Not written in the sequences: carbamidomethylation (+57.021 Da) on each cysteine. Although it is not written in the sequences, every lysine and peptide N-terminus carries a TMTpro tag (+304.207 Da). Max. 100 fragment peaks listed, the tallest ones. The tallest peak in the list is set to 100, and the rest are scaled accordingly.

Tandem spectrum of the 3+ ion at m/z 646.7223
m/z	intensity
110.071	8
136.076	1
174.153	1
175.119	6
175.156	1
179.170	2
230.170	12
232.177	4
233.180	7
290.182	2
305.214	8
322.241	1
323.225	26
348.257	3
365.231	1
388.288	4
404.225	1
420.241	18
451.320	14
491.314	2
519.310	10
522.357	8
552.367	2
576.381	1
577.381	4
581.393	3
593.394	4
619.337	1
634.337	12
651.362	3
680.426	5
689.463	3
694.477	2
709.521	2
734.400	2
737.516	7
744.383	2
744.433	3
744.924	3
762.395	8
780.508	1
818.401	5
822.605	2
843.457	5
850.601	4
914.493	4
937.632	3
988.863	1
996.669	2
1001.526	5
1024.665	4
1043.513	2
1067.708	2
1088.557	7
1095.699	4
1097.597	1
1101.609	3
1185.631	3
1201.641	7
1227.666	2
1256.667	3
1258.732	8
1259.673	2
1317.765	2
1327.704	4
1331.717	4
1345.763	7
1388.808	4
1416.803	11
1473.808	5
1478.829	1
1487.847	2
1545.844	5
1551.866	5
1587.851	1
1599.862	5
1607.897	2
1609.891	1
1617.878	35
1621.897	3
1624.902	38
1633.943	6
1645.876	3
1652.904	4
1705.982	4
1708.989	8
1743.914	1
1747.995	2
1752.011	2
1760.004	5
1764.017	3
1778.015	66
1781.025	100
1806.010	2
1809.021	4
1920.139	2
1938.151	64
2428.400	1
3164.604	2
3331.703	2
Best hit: KLSSAM(+31.99)SAAK (confidence 90%)
PTMs: dioxidation on M6 | Mass error: +0.7 ppm | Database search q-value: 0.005 | From protein: Malate dehydrogenase, cytoplasmic (Mdh1, O88989) | Order not fixed by the main ion series: none
Ions assigned: cleaved tag 305.214; y1 451.320; y2 522.357; y3 593.394; y4 680.426; a1 709.521; b1 737.516; a2 822.605; y5 843.457; b2 850.601; y6 914.493; b3 937.632; a4 996.669; y7 1001.526; b4 1024.665; a5 1067.708; y8 1088.557; b5 1095.699; y9 1201.641; b6 1258.732; a7 1317.765; b7 1345.763; a8 1388.808; b8 1416.803; b9 1487.847; precursor 1938.151

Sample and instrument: The sample under study is from Rattus norvegicus. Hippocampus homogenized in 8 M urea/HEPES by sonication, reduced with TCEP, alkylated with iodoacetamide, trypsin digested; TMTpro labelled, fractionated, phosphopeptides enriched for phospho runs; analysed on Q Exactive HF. Sample details: material: hippocampus; time: aged (70 weeks old at start); tmt mix: ethanol gavage and water gavage rats; fraction: 20. Protease for the digest: trypsin. The instrument used was Q Exactive HF.